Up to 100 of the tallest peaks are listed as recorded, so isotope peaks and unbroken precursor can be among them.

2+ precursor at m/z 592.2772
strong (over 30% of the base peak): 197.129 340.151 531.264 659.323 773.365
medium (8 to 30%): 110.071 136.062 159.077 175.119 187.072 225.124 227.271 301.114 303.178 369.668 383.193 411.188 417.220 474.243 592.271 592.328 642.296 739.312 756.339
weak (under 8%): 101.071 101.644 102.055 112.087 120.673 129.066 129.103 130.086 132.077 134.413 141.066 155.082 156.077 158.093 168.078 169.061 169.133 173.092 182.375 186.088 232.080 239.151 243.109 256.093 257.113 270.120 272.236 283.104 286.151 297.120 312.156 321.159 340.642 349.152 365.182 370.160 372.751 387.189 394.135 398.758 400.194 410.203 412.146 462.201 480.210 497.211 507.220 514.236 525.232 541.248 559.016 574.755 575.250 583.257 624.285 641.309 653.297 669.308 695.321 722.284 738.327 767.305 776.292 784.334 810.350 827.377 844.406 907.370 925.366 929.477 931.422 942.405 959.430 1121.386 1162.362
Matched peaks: y1 175.119, y2 303.178, y3 417.220, y4 474.243, y5 531.264, y6 659.323, y7 773.365, y7^2+ 387.189, y8 844.406, y9 959.430, b2 225.124, b3 340.151, b4 411.188, b5 525.232, y1-NH3 158.093, y2-NH3 286.151, y3-NH3 400.194, y5-NH3 514.236, y6-NH3 642.296, y7-NH3 756.339, y8-NH3 827.377, y9-NH3 942.405, b5-H2O 507.220, a2 197.129, a3 312.156, a4 383.193, int DA-CO 159.077, int AN 186.088, int DA 187.072, int NQ 243.109, int DAN 301.114, imm(Q) 101.071, imm(R-NH3) 112.087
Peptide: (pyro)-QIDANQGGNQR (99%)
Modified residues: cyclisation to pyroglutamate on the N-terminus
Molecular formula: C46H74N18O19
Calculated monoisotopic mass: 1182.5378 Da
Error: +1.8 ppm
Share of listed intensity explained: 67%
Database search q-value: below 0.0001
Measured neutral mass: 1182.540 Da
Residues the ladder does not order: Q1-I2

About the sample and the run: Peptides were generated by digestion with trypsin. Fragmentation = HCD.